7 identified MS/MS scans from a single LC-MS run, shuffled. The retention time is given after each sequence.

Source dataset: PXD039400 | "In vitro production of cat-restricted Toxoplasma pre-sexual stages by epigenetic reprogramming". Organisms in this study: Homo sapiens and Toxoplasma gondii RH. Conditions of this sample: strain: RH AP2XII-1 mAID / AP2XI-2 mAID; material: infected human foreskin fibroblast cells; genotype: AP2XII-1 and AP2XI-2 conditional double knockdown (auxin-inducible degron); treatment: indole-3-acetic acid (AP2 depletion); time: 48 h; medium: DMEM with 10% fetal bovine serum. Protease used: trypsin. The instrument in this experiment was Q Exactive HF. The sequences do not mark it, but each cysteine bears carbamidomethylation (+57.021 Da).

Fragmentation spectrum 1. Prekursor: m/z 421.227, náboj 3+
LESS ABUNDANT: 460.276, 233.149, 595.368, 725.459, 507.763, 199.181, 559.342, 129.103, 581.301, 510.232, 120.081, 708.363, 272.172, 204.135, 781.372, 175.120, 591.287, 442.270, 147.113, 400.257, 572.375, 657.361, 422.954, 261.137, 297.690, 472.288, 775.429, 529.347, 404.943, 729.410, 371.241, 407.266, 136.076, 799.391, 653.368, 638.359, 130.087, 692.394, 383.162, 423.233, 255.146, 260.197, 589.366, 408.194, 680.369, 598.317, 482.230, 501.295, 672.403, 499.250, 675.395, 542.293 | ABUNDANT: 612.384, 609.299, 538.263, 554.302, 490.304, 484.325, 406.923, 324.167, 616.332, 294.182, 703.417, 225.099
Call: SHVVDAVM(+15.99)IFK (confidence 99%)
Explained peaks: {"Imm-F": 120.081, "y1-H2O": 129.103, "y1-NH3": 130.087, "y1": 147.113, "y3(2+)": 204.135, "b2": 225.099, "y2": 294.182, "b3": 324.167, "y3": 407.266, "internal-M(+15.99)IF": 408.194, "b4": 423.233, "y4-CH4SO": 490.304, "b5": 538.263, "y4": 554.302, "a6": 581.301, "b6-H2O": 591.287, "b6": 609.299, "y5": 653.368, "a7": 680.369, "b7": 708.363}
tR = 91.9 min

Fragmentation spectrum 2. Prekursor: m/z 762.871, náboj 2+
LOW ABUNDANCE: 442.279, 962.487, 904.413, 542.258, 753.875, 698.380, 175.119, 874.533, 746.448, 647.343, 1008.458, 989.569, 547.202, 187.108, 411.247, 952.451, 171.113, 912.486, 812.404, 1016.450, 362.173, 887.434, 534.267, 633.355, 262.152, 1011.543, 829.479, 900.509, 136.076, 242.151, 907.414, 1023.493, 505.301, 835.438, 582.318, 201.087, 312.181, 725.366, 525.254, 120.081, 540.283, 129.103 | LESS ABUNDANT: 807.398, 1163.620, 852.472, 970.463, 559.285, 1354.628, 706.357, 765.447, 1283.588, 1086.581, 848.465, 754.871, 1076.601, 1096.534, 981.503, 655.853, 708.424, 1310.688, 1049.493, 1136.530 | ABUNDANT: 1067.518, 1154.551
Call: AVAESPYTFPAESR (confidence 99%)
Explained peaks: {"Imm-F": 120.081, "Imm-Y": 136.076, "b2": 171.113, "y1": 175.119, "internal-AE": 201.087, "b3": 242.151, "y2": 262.152, "y9-H2O(2+)": 525.254, "y9(2+)": 534.267, "y5-NH3": 542.258, "y5": 559.285, "y6": 706.357, "y7": 807.398, "y8-H2O": 952.451, "y8": 970.463, "y9": 1067.518, "y10-H2O": 1136.530, "y10": 1154.551, "y11": 1283.588, "y12": 1354.628}
Likely co-fragmented peptide: DVFSSDKLQSTGIK (2+, m/z 762.90): b3 362.173, y5 505.301, y6 633.355, y7 746.448, y8 874.533, y9 989.569, y10 1076.601
tR = 70.3 min

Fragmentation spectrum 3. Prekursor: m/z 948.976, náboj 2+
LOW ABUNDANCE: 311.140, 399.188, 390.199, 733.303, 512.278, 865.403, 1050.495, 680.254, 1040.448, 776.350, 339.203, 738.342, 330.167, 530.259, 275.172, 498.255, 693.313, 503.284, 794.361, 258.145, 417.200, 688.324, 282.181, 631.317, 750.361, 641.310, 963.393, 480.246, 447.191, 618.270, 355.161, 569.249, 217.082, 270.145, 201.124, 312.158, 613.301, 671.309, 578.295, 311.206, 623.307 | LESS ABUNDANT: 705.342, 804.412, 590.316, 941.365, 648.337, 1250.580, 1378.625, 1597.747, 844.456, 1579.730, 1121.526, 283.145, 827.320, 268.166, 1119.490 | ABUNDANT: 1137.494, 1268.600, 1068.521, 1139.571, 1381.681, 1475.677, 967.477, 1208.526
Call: VSLSELEATYVDSLDQK (confidence 99%)
Explained peaks: {"internal-SL": 201.124, "internal-SE": 217.082, "y2-NH3": 258.145, "y2": 275.172, "b3-H2O": 282.181, "internal-LSE-H2O": 312.158, "internal-LSE": 330.167, "y3": 390.199, "internal-SLSE": 417.200, "b5-H2O": 498.255, "y4": 503.284, "y5": 590.316, "y6": 705.342, "y7": 804.412, "y8": 967.477, "y9": 1068.521, "y10": 1139.571, "y11-H2O": 1250.580, "y11": 1268.600, "y12": 1381.681, "y14": 1597.747}
tR = 234.7 min

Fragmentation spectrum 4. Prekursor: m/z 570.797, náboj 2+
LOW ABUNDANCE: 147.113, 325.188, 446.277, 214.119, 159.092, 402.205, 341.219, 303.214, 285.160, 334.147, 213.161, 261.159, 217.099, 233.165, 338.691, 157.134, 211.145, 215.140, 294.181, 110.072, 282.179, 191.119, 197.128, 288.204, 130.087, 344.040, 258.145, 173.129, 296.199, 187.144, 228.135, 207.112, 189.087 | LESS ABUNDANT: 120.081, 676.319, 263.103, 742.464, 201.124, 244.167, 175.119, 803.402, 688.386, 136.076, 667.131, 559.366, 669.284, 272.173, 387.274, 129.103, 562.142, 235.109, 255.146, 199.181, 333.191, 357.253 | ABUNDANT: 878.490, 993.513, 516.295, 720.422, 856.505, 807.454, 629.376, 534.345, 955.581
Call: FDASWFIVR (confidence 99%)
Explained peaks: {"Imm-F": 120.081, "Imm-W": 159.092, "y1": 175.119, "internal-IV": 213.161, "internal-FI-CO": 233.165, "a2": 235.109, "internal-FI": 261.159, "b2": 263.103, "y3": 387.274, "y4": 534.345, "y5": 720.422, "y6": 807.454, "y7": 878.490, "y8": 993.513}
Likely co-fragmented peptide: LAVNLIPFPR (2+, m/z 570.35): y2 272.173, y4 516.295, y5 629.376, y6 742.464, y7 856.505, y8 955.581
tR = 208.3 min

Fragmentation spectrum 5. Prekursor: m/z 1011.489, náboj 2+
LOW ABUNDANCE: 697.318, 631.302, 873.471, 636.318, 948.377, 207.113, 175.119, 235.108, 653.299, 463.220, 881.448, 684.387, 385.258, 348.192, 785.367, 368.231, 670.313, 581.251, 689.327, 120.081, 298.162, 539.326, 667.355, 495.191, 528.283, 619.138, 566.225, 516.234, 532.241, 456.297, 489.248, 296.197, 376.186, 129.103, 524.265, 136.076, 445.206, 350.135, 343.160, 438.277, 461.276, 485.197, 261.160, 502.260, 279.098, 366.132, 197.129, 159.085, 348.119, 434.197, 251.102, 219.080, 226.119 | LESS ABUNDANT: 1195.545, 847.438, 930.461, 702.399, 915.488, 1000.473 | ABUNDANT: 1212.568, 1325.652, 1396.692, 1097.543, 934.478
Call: SFIDYAIDYSYNNAPLR (confidence 99%)
Explained peaks: {"Imm-F": 120.081, "Imm-Y": 136.076, "y1": 175.119, "a2": 207.113, "b2": 235.108, "internal-YS": 251.102, "internal-FI": 261.160, "internal-DY": 279.098, "internal-DYS-H2O": 348.119, "b3": 348.192, "internal-DYA": 350.135, "internal-DYS": 366.132, "y3-NH3": 368.231, "internal-FID": 376.186, "y3": 385.258, "b4-H2O": 445.206, "y4": 456.297, "b4": 463.220, "y6-NH3": 667.355, "y6": 684.387, "b6": 697.318, "y7": 847.438, "y8": 934.478, "y9": 1097.543, "y10-NH3": 1195.545, "y10": 1212.568, "y11": 1325.652, "y12": 1396.692}
tR = 228.4 min

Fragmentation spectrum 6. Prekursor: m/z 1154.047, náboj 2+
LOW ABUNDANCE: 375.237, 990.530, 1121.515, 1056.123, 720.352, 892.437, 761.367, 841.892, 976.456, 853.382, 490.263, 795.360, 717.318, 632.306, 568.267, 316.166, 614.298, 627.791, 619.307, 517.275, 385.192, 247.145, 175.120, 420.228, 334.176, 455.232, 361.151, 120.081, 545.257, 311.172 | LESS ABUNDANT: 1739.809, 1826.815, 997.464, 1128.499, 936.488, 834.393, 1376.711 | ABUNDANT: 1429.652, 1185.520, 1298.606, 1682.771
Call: VFSFSGPGVMLGMYNTEDSIR (confidence 99%)
Explained peaks: {"Imm-F": 120.081, "y1": 175.120, "b2": 247.145, "internal-GPGV": 311.172, "b3-H2O": 316.166, "b3": 334.176, "y3": 375.237, "internal-PGVM": 385.192, "y4": 490.263, "b5": 568.267, "y5": 619.307, "y6": 720.352, "b8-H2O": 761.367, "y7": 834.393, "y15(2+)": 841.892, "y8": 997.464, "y9": 1128.499, "y10": 1185.520, "y11": 1298.606, "y12": 1429.652, "y15": 1682.771, "y16": 1739.809, "y17": 1826.815}
tR = 257.4 min

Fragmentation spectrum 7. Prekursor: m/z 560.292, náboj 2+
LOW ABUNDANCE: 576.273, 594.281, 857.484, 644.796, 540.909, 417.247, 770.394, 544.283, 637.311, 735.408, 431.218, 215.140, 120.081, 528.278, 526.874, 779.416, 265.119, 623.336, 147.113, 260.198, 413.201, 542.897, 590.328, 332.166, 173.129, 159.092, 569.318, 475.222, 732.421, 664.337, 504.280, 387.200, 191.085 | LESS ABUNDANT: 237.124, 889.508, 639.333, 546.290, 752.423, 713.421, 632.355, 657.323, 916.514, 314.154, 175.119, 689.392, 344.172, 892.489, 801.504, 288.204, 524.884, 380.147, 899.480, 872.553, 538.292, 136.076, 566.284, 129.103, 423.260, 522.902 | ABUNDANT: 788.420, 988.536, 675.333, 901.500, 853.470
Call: MSLLEEELR (confidence 99%)
Explained peaks: {"y1": 175.119, "a2": 191.085, "y2": 288.204, "b3-H2O": 314.154, "b3": 332.166, "y3": 417.247, "y4-H2O": 528.278, "y4": 546.290, "y5-H2O": 657.323, "y5": 675.333, "y6": 788.420, "y7": 901.500, "y8": 988.536}
tR = 122.2 min